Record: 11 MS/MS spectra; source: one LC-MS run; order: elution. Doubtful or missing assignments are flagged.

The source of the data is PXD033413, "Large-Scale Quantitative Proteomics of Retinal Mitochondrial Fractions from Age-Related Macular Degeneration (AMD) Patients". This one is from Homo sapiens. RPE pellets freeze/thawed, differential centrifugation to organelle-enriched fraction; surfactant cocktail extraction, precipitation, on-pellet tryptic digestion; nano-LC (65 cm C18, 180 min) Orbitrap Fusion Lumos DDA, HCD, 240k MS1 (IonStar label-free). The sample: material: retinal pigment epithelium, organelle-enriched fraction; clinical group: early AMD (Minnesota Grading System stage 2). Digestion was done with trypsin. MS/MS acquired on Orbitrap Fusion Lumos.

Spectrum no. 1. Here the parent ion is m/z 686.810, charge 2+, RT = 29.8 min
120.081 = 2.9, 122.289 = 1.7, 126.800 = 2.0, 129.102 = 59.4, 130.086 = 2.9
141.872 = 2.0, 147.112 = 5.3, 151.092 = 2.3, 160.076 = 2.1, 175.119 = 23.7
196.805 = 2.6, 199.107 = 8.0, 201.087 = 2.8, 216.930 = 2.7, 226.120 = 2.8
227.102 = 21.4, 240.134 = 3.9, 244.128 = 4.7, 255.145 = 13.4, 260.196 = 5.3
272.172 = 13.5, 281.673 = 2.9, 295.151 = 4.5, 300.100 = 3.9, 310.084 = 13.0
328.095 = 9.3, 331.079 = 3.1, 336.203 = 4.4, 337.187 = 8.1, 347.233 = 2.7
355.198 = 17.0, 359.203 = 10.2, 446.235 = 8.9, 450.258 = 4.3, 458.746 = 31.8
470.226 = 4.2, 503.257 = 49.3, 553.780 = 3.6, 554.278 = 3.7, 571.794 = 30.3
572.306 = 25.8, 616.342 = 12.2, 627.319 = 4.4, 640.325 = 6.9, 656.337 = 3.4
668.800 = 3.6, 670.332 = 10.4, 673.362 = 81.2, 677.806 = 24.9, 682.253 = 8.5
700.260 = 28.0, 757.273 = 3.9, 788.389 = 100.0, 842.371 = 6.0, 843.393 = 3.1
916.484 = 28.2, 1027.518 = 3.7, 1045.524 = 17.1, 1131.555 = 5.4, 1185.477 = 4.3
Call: C[Pyro-carbamidomethyl]SPEKDGLGSSPR
ID confidence: 75%
Could also be: something else, 25%
Fragment matches: y_1 (175.119), internal PE-CO (199.107), internal PE (227.102), internal KD (244.128), y_2-NH3 (255.145), y_2 (272.172), a_3 (300.100), b_3-H2O (310.084), b_3 (328.095), y_7^2 (337.187), internal PEK (355.198), y_3 (359.203), y_4 (446.235), y_9^2 (458.746), internal PEKD (470.226), y_5 (503.257), y_11^2 (571.794), y_6 (616.342), internal PEKDGL (640.325), y_7-NH3 (656.337), y_7 (673.362), p-H2O^2 (677.806), b_6-H2O (682.253), b_6 (700.260), y_8 (788.389), y_9 (916.484), y_10-H2O (1027.518), y_10 (1045.524)

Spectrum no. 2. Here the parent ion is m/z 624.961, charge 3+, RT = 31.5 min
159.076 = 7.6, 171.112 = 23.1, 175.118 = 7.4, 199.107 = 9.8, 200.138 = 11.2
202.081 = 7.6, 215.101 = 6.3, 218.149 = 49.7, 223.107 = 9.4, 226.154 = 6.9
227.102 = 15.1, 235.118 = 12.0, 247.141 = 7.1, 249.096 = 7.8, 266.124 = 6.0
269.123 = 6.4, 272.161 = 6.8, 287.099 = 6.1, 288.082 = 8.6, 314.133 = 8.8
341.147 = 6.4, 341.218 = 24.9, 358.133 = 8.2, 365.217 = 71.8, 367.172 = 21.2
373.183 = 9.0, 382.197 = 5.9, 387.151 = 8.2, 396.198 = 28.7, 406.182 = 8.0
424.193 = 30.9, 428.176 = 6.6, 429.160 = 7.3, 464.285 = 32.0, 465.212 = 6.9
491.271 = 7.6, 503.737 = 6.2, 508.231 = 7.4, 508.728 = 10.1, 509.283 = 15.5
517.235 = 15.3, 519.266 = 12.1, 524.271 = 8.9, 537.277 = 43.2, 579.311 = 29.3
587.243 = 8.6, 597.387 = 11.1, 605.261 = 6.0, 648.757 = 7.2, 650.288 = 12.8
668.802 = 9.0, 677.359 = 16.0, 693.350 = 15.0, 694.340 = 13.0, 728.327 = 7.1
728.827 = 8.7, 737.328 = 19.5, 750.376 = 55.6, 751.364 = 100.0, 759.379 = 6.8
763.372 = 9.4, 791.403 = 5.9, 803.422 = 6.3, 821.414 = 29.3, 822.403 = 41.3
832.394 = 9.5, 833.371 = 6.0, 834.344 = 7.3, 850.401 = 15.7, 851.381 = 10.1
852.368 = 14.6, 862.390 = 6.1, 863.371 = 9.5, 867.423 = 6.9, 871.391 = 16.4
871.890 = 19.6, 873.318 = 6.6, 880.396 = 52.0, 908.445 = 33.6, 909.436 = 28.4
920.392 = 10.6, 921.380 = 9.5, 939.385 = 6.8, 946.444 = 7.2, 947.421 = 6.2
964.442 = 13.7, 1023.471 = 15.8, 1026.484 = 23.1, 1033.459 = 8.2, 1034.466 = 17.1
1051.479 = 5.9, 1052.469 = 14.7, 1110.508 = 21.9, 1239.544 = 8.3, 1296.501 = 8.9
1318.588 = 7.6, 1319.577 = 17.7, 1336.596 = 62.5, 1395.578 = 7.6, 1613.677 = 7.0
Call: LGTQHPESNSAGN[Deamidated]DVFAK
ID confidence: 90%
Could also be: LGTQHPESN[Deamidated]SAGNDVFAK, 5%
Fragment matches, assuming the first: internal GT (159.076), b_2 (171.112), internal PE-CO (199.107), y_2-H2O (200.138), internal SN (202.081), internal DV (215.101), y_2 (218.149), internal PE (227.102), internal HP (235.118), internal QH (266.124), b_3 (272.161), internal GN[Deamidated]D (288.082), internal PES (314.133), y_3 (365.217), internal TQH (367.172), b_7-H2O^2 (373.183), internal GN[Deamidated]DV (387.151), internal GTQH (424.193), internal PESN (428.176), y_4 (464.285), a_5 (509.283), b_10-H2O^2 (517.235), b_5-H2O (519.266), b_5 (537.277), y_5 (579.311), y_13^2 (668.802), y_6 (694.340), y_14-H2O^2 (728.327), y_14-NH3^2 (728.827), y_14^2 (737.328), y_7 (751.364), b_7 (763.372), y_8 (822.403), b_8-H2O (832.394), b_8-NH3 (833.371), b_8 (850.401), y_17-H2O^2 (871.391), y_17-NH3^2 (871.890), y_17^2 (880.396), y_9 (909.436), b_9-H2O (946.444), b_9-NH3 (947.421), b_9 (964.442), y_10 (1023.471), b_10-H2O (1033.459), b_10 (1051.479), y_11 (1110.508), y_12 (1239.544), y_13-H2O (1318.588), y_13-NH3 (1319.577), y_13 (1336.596)

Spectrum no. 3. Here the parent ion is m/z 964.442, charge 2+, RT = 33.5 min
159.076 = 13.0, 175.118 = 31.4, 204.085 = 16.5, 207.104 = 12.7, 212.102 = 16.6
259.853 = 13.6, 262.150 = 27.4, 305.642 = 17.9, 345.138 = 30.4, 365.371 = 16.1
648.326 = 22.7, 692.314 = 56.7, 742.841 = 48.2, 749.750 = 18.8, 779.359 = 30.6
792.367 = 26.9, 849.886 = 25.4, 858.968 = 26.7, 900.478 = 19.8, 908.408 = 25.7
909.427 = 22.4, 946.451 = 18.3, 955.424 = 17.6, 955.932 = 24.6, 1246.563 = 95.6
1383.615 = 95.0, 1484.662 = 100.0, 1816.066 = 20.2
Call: GTADVTHD[Dehydrated]LQEMKEESR
ID confidence: 85%
Could also be: something else, 15%
Fragment matches: b_2 (159.076), y_1 (175.118), b_3-H2O (212.102), y_2 (262.150), b_4 (345.138), y_5 (648.326), y_11^2 (692.314), y_12^2 (742.841), y_6 (779.359), y_13^2 (792.367), y_14^2 (849.886), y_7 (908.408), p-H2O^2 (955.424), p-NH3^2 (955.932), y_10 (1246.563), y_11 (1383.615), y_12 (1484.662)

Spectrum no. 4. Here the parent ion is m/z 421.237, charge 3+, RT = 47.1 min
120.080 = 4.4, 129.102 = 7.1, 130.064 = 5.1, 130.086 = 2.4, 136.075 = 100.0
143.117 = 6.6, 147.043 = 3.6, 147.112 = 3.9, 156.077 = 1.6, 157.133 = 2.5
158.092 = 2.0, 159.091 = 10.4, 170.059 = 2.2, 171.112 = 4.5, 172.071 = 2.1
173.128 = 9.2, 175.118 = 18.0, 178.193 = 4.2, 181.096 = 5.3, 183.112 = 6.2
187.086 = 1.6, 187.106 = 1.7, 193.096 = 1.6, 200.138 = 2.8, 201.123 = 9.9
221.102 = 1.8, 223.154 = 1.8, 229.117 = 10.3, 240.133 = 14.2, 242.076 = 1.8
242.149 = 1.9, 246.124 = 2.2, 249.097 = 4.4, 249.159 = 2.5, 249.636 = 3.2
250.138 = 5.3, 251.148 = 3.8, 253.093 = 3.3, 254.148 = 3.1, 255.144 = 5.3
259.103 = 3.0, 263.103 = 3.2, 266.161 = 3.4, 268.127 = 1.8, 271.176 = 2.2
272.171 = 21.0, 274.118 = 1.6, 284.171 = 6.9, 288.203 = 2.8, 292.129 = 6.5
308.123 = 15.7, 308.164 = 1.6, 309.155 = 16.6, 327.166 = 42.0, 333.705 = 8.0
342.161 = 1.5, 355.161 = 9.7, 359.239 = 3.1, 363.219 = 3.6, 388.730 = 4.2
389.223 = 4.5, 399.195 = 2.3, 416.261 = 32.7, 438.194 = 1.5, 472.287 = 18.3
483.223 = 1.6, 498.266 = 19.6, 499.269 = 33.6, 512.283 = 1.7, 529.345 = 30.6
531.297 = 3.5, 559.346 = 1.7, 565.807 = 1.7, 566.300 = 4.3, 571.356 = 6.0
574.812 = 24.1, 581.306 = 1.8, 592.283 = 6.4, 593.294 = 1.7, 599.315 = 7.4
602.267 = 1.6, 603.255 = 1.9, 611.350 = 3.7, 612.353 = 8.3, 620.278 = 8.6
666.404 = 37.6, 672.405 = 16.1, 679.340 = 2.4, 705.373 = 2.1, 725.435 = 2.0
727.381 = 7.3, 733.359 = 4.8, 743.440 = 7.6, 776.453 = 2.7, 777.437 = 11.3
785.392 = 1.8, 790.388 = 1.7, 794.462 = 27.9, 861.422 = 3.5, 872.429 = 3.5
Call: ISD[Dehydrated]GIQHLGALR
ID confidence: 85%
Could also be: something else, 15%
Fragment matches: y_1-NH3 (158.092), a_2 (173.128), y_1 (175.118), b_2-H2O (183.112), b_2 (201.123), internal SD[Dehydrated]G (242.076), internal LGA (242.149), internal D[Dehydrated]GI (268.127), y_2-NH3 (271.176), y_2 (288.203), a_4 (327.166), y_6^2 (333.705), b_4 (355.161), y_3 (359.239), y_7-NH3^2 (389.223), y_4 (416.261), y_5 (529.345), y_10^2 (531.297), y_11-H2O^2 (565.807), y_11-NH3^2 (566.300), y_11^2 (574.812), y_6 (666.404), b_7 (733.359), y_7-NH3 (777.437), y_7 (794.462)

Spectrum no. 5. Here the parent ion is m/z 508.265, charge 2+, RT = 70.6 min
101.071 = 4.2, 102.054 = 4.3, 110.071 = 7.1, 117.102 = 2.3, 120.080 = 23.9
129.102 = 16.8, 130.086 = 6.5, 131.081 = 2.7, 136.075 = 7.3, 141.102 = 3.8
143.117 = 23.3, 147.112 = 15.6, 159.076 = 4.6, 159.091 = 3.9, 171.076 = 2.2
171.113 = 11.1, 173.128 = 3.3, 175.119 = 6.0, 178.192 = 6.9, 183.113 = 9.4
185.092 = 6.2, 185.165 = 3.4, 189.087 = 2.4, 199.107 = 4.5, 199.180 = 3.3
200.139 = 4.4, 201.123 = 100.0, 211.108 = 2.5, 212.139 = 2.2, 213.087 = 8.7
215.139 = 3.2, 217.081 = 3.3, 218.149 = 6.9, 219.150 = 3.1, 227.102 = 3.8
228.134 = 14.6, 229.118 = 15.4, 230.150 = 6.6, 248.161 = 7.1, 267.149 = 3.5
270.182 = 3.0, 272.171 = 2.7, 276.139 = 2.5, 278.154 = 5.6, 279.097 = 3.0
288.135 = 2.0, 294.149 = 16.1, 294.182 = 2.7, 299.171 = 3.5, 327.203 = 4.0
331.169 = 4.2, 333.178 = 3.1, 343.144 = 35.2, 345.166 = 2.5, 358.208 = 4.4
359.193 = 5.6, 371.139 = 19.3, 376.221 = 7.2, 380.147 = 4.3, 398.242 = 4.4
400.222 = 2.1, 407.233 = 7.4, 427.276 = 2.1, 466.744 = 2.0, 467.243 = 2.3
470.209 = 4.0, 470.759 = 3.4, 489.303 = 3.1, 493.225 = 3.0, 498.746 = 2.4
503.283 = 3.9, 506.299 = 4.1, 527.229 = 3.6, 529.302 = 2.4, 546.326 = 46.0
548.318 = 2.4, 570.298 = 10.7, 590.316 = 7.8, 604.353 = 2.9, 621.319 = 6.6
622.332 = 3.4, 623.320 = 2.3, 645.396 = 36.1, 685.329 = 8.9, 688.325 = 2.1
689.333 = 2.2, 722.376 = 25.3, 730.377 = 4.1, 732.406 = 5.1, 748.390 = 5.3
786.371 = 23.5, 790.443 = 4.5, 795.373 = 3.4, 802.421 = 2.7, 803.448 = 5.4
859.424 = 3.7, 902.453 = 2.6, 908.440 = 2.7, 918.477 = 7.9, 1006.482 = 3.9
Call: C[Pyro-carbamidomethyl]GGIVGIQTK
ID confidence: 70%
Could also be: something else, 30%
Fragment matches: imm. Q (101.071), y_1-H2O (129.102), y_1-NH3 (130.086), y_1 (147.112), internal GGI (228.134), y_2-H2O (230.150), y_2 (248.161), internal GIV (270.182), internal GIQ (299.171), internal GGIV (327.203), a_4 (343.144), y_3-H2O (358.208), y_3-NH3 (359.193), b_4 (371.139), y_3 (376.221), internal VGIQ (398.242), internal GIQT (400.222), b_5 (470.209), y_4 (489.303), b_6 (527.229), y_5-NH3 (529.302), y_5 (546.326), y_6 (645.396)

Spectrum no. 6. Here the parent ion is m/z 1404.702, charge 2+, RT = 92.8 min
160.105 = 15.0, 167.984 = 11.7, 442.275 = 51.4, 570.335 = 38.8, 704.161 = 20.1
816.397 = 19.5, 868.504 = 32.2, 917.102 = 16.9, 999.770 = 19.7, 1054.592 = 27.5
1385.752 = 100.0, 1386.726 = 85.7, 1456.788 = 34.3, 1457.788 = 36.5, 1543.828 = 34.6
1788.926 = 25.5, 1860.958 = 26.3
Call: ALGEAASFSNASSASAPAYSVQAVGAPGLR as its M+1 isotope
ID confidence: 90%
Could also be: none
Fragment matches: y_4 (442.275), y_6 (570.335), b_9-H2O (816.397), y_9 (868.504), y_11 (1054.592), y_14 (1385.752), y_15 (1456.788), y_15 13C (1457.788), y_16 (1543.828), y_19 (1788.926)

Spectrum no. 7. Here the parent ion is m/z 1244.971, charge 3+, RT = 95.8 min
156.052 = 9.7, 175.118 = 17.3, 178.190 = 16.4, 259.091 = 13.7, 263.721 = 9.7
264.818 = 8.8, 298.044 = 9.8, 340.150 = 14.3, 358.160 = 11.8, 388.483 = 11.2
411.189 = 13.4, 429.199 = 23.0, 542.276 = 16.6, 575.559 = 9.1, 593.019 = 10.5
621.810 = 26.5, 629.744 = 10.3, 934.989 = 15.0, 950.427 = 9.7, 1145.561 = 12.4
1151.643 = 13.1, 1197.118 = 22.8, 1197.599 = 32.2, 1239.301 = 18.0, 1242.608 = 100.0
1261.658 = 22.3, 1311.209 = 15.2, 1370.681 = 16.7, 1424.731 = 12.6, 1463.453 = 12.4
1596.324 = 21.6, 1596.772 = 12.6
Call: EEVAILDDNLVKGPEELPTGN[Deamidated]KKPPGFLPTNEDR
ID confidence: 80%
Could also be: something else, 20%
Fragment matches: y_1 (175.118), b_2 (259.091), b_3-H2O (340.150), b_3 (358.160), b_4-H2O (411.189), b_4 (429.199), b_5 (542.276), y_11^2 (621.810), y_17^2 (934.989), y_10 (1145.561), y_22^2 (1197.599), p-NH3^3 (1239.301), y_11 (1242.608), y_23^2 (1261.658), y_12 (1370.681), y_26^2 (1424.731), y_29^2 (1596.324), y_14-NH3 (1596.772)

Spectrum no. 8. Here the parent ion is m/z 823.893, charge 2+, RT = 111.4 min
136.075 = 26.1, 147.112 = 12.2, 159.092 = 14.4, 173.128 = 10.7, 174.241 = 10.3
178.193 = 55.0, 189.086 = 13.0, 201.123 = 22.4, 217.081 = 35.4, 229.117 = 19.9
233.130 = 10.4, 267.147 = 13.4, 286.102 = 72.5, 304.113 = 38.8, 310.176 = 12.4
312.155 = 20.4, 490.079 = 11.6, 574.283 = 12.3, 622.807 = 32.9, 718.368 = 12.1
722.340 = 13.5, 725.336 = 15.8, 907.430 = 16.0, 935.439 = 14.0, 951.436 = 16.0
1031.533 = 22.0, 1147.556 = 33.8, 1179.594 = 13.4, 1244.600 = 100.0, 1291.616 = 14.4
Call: SESVPPVTD[Dehydrated]WAWYK
ID confidence: 65%
Could also be: SESVPPVT[Dehydrated]DWAWYK, 25%
Fragment matches, assuming the first: imm. Y (136.075), y_1 (147.112), imm. W (159.092), internal VT-CO (173.128), a_2 (189.086), internal VT (201.123), b_2 (217.081), b_3-H2O (286.102), b_3 (304.113), y_2 (310.176), y_9^2 (574.283), y_10^2 (622.807), y_7 (951.436), y_9 (1147.556), y_10 (1244.600)

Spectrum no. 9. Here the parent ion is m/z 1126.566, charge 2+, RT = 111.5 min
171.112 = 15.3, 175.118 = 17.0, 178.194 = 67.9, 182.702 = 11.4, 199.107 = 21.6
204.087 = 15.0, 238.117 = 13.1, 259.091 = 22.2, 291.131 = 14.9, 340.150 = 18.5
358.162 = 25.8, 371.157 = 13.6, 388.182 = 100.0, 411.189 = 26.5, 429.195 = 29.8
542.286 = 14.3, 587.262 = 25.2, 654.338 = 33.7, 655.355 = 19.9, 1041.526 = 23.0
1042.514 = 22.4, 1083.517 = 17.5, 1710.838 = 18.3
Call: EEVAILDDNLVKGPEELPTGN
ID confidence: 90%
Could also be: none
Fragment matches: internal VA (171.112), internal PT (199.107), b_2 (259.091), y_3 (291.131), b_3-H2O (340.150), b_3 (358.162), y_4-NH3 (371.157), y_4 (388.182), b_4-H2O (411.189), b_4 (429.195), b_5 (542.286), b_6 (655.355), y_10 (1041.526), y_16 (1710.838)

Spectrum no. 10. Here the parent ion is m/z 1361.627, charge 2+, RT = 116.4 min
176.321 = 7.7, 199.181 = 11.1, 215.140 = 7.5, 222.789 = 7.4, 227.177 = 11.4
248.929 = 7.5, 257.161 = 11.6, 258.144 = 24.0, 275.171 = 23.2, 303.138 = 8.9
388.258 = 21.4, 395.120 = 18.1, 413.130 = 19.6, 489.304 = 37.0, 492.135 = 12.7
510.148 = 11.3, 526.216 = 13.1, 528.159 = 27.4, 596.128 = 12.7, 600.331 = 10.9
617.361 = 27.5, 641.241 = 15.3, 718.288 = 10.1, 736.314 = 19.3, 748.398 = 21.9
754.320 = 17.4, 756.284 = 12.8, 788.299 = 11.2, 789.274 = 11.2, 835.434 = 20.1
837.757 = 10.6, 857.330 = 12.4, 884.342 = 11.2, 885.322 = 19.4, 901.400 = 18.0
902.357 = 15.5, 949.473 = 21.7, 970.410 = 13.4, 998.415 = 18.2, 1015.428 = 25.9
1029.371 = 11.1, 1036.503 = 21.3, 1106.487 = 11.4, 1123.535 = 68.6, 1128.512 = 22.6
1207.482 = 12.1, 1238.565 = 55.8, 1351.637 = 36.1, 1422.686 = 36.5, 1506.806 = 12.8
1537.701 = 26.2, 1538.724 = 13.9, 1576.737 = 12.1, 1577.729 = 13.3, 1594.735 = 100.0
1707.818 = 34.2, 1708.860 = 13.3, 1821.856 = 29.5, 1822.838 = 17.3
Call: LLEDGED[Dehydrated]FNLGDALDSSNSMQTIQK
ID confidence: 40%
Could also be: LLED[Dehydrated]GEDFNLGDALDSSNSMQTIQK, 40%; LLEDGE[Dehydrated]DFNLGDALDSSNSMQTIQK, 5%; LLE[Dehydrated]DGEDFNLGDALDSSNSMQTIQK, 5%
Fragment matches, assuming the first: a_2 (199.181), internal TI (215.140), b_2 (227.177), y_2-H2O (257.161), y_2-NH3 (258.144), y_2 (275.171), y_3 (388.258), y_4 (489.304), y_5-NH3 (600.331), y_5 (617.361), b_7-H2O (736.314), y_6 (748.398), b_7 (754.320), y_7 (835.434), b_8 (901.400), y_8 (949.473), b_9-NH3 (998.415), b_9 (1015.428), y_9 (1036.503), y_10 (1123.535), b_10 (1128.512), y_11 (1238.565), y_12 (1351.637), y_13 (1422.686), y_14 (1537.701), y_15-H2O (1576.737), y_15-NH3 (1577.729), y_15 (1594.735), y_16 (1707.818), y_17 (1821.856)

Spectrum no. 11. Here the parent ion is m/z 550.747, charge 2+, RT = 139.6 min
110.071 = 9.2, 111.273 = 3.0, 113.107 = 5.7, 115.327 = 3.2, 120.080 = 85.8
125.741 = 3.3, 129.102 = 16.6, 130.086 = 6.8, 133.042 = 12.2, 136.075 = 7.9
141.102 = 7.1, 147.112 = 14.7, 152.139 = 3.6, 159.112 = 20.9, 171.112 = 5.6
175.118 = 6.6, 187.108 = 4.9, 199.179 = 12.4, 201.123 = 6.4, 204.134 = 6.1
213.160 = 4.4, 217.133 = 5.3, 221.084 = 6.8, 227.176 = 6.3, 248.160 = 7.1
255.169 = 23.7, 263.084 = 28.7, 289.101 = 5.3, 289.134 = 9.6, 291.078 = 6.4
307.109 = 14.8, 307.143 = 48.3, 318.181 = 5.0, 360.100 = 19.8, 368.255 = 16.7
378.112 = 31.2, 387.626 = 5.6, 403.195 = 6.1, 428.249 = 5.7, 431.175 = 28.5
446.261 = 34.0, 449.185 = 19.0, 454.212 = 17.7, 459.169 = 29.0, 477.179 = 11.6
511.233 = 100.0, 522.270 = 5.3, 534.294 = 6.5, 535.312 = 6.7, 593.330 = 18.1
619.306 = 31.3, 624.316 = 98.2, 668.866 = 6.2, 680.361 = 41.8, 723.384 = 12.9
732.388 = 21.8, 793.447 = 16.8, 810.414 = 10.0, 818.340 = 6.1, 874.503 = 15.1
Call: C[Pyro-carbamidomethyl]FSVLGFC[Carbamidomethyl]K
ID confidence: 75%
Could also be: something else, 25%
Fragment matches: imm. F (120.080), y_1-H2O (129.102), y_1-NH3 (130.086), imm. C(cam) (133.042), y_1 (147.112), internal SV-CO (159.112), internal LG (171.112), internal SV (187.108), internal VL (213.160), a_2 (263.084), y_2-H2O (289.134), b_2 (291.078), y_2 (307.143), internal LGF (318.181), b_3-H2O (360.100), b_3 (378.112), a_4 (449.185), y_3 (454.212), b_4-H2O (459.169), b_4 (477.179), y_4 (511.233), y_5 (624.316), y_6 (723.384), y_7 (810.414)